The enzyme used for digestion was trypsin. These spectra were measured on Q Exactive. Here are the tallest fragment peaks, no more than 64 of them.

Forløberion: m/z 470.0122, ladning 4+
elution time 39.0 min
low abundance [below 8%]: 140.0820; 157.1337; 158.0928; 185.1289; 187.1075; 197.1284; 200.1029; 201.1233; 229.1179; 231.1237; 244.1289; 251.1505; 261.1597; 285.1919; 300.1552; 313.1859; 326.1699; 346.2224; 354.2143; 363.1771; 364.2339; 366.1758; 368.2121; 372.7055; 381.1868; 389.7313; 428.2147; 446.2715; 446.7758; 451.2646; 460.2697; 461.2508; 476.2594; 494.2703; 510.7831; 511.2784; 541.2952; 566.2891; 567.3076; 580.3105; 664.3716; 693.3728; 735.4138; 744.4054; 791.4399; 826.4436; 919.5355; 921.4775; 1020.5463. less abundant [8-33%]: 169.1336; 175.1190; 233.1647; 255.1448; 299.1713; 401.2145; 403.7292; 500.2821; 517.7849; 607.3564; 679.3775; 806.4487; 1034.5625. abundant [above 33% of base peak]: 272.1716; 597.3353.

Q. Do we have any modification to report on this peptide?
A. None to report.

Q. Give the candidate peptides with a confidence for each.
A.
#1 DKHLIGAAIDVFPVEPR [near certain, 99%]

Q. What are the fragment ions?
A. int(AI-CO) 157.1337, y1-NH3 158.0928, int(PV-CO) 169.1336, y1 175.1190, int(AI) 185.1289, int(PV) 197.1284, int(GAA) 200.1029, int(ID-CO) 201.1233, int(ID) 229.1179, b2 244.1289, int(HL) 251.1505, y2-NH3 255.1448, y2 272.1716, y5 2+ 299.1713, int(AID) 300.1552, int(IGAA) 313.1859, int(PVE) 326.1699, b3-H2O 363.1771, int(HLI) 364.2339, b7 2+ 368.2121, y6 2+ 372.7055, b3 381.1868, y3 401.2145, b8 2+ 403.7292, b9-H2O 2+ 451.2646, b9 2+ 460.2697, b4-H2O 476.2594, b4 494.2703, y4 500.2821, b10 2+ 517.7849, y5-NH3 580.3105, y5 597.3353, b5 607.3564, b6 664.3716, b7 735.4138, y6 744.4054, b8 806.4487, y7-NH3 826.4436, b9 919.5355, b10 1034.5625